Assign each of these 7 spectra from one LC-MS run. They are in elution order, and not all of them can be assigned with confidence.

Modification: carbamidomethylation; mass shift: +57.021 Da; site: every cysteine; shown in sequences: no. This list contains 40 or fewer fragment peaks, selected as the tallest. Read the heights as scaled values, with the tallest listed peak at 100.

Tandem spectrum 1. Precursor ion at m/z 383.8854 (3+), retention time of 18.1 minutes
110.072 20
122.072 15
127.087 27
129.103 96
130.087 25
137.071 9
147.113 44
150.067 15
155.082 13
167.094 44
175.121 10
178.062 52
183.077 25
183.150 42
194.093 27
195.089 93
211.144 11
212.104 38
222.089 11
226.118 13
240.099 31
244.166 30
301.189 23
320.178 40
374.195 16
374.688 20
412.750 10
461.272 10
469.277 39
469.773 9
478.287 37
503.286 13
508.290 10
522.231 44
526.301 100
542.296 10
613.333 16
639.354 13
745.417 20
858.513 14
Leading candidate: GHPINKQVEK
How sure: 90%
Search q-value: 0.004 | Protein match: Alpha-fetoprotein-like (LOC110089944, A0A6J0VBV7)
Assigned peaks: y1 147.11, y4 503.29, y6 745.42, y7 858.51, y8²⁺ 478.29, b2 195.09, y1-H2O 129.10, y1-NH3 130.09, y8-H2O²⁺ 469.28, y8-NH3²⁺ 469.77, a2 167.09, Imm-H 110.07

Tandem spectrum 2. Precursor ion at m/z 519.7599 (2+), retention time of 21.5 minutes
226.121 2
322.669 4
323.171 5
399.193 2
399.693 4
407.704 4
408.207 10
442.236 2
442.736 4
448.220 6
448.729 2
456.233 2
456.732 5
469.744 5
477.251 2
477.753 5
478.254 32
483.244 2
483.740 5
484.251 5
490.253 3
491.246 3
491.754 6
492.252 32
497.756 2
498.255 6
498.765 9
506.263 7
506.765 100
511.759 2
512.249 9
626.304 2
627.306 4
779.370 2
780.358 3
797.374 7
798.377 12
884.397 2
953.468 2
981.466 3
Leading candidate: none found

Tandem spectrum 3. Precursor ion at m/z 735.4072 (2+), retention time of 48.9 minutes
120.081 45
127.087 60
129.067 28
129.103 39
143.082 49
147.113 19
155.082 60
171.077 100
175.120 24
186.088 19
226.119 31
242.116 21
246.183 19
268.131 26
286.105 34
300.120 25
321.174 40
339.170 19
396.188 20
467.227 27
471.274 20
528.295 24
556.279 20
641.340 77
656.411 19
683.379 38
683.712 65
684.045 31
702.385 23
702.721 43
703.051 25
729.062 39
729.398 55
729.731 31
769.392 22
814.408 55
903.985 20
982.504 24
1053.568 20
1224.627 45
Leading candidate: SRDDVLQPALEVK
How sure: 60%
Assigned peaks: y1 147.11, y2 246.18, y6 656.41, b7 814.41, b9 982.50, b11 1224.63, y1-H2O 129.10, y12-NH3²⁺ 683.38

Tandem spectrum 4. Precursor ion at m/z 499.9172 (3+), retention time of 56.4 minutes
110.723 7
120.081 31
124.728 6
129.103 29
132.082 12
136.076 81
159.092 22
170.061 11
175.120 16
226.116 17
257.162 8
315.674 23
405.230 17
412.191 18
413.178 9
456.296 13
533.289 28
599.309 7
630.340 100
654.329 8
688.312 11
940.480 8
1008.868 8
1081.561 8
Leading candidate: WDKQFYPQMVR
How sure: 95%
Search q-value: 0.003 | Protein match: Methanethiol oxidase (LOC110081435, A0ABM5F4E6)
Assigned peaks: y1 175.12, y3 405.23, y4 533.29, y5 630.34, y5²⁺ 315.67, y7 940.48, y2-NH3 257.16, b5-NH3 688.31, Imm-F 120.08, Imm-Y 136.08, Imm-W 159.09

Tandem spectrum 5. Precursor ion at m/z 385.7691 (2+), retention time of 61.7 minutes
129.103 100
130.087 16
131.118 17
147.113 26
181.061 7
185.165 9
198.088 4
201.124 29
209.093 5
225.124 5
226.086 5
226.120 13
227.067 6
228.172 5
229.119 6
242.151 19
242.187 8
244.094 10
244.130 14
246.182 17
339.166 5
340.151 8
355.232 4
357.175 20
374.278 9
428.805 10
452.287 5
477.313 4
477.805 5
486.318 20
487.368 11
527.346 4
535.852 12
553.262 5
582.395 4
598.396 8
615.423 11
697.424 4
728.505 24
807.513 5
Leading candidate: not identified

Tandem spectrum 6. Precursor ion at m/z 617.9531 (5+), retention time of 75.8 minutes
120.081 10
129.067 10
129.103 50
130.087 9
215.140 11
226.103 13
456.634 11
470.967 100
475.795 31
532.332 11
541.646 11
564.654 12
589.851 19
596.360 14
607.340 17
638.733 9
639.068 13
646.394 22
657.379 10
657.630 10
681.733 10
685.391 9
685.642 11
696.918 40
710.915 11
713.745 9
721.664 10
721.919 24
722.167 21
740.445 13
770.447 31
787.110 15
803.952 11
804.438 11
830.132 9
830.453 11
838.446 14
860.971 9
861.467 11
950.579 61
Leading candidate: unknown

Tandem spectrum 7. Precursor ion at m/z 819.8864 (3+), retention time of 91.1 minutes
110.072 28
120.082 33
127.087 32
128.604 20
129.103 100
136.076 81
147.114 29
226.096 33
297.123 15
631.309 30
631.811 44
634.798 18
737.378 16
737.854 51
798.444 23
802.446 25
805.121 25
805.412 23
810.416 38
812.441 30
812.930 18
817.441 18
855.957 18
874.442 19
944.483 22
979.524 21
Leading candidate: no reliable match

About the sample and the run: Species in the dataset: Anolis carolinensis and Pogona vitticeps. Tissue lysed in urea/thiourea/CHAPSO/DTT at 70 °C, homogenized, reduced, alkylated, SP3 bead cleanup, trypsin/LysC digestion, SPE; nano-LC Ultimate 3000 with Orbitrap Exploris 480 and FAIMS. Sample details: material: back skin. Proteins were cut into peptides with trypsin. The measurements used Orbitrap Exploris 480 as the mass spectrometer and HCD for fragmentation.